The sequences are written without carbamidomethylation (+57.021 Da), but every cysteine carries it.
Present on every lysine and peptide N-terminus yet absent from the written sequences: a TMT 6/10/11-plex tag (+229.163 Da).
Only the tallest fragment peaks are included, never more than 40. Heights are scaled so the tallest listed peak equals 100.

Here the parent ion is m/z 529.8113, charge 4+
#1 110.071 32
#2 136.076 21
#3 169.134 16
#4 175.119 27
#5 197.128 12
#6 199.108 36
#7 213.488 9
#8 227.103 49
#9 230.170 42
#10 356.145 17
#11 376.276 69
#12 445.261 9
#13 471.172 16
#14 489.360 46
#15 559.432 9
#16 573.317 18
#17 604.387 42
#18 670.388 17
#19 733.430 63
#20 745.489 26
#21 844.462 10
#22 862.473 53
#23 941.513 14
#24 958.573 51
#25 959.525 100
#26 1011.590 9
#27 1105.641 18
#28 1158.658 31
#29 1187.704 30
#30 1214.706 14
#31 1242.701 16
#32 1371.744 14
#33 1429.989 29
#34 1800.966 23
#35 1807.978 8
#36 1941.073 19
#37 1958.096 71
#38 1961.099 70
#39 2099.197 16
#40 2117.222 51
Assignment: KQQDFHEVNKR
Match confidence: 99%
Other possibilities: nothing close
Mods: only the fixed ones | Chemical formula: C85[13C]12H157N24[15N]3O25 | Error: +0.2 ppm | Intensity explained: 24% | Source protein: Sciellin (SCEL, O95171) | Protein's organism: Homo sapiens | Observed mass: 2115.216 Da
Assignments:
110.07: H immonium
175.12: y1
230.17: cleaved tag
559.43: a1
745.49: y4
958.57: b4
1011.59: y6
1105.64: b5
1158.66: y7
1214.71: a6
1242.70: b6
1371.74: b7

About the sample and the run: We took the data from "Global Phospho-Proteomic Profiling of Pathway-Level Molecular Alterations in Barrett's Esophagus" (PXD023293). The sample was obtained from Homo sapiens. Experimental condition: material: esophageal biopsy; multiplexed: Barrett's esophagus, paired adjacent normal and non-Barrett's control biopsies. Protease used: trypsin. Data were collected on Q Exactive HF-X. Multiply charged fragments may be listed at their singly charged m/z, since the data were charge-deconvoluted.